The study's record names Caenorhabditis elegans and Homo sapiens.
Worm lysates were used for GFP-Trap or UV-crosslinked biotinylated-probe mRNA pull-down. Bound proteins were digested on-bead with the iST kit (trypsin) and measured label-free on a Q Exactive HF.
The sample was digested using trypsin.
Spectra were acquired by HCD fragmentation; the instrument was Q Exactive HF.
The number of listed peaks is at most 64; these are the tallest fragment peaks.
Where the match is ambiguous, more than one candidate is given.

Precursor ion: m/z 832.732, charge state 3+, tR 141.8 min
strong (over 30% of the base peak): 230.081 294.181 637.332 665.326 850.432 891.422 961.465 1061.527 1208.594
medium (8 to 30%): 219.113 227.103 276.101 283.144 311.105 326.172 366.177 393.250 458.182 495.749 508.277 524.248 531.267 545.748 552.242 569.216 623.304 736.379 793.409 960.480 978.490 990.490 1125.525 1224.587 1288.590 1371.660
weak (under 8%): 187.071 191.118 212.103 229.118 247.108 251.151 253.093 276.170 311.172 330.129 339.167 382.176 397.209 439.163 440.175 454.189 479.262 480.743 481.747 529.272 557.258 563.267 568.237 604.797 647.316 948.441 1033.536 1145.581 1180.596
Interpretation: GELDHLPEVAFYM[Oxidation]QGGIDDVFK
Match confidence: 99%
Could also be: none in contention
Modifications: oxidation on M13; Monoisotopic mass: 2495.1679 Da; Cleavages seen: 15 of 21; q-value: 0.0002; Measured neutral mass: 2495.174 Da
Peak labels:
* 187.071 = b2
* 191.118 = internal AF-CO
* 219.113 = internal AF
* 227.103 = internal PE
* 229.118 = internal LD
* 251.151 = internal HL
* 253.093 = internal DH
* 276.101 = internal M[Oxidation]Q
* 276.170 = y2-H2O
* 294.181 = y2
* 311.105 = internal YM[Oxidation]
* 326.172 = internal PEV
* 330.129 = internal DDV
* 366.177 = internal LDH
* 382.176 = internal AFY
* 393.250 = y3
* 397.209 = y7^2+
* 439.163 = internal YM[Oxidation]Q
* 479.262 = internal LDHL
* 480.743 = y9-H2O^2+
* 495.749 = b9^2+
* 508.277 = y4
* 524.248 = a5
* 531.267 = b10^2+
* 552.242 = b5
* 563.267 = y10^2+
* 604.797 = b11^2+
* 623.304 = y5
* 637.332 = a6
* 647.316 = b6-H2O
* 665.326 = b6
* 793.409 = y7
* 850.432 = y8
* 891.422 = b8
* 960.480 = y9-H2O
* 961.465 = y9-NH3
* 978.490 = y9
* 990.490 = b9
* 1033.536 = a10
* 1061.527 = b10
* 1125.525 = y10
* 1180.596 = a11
* 1208.594 = b11
* 1224.587 = y11-CH4SO
* 1288.590 = y11
* 1371.660 = b12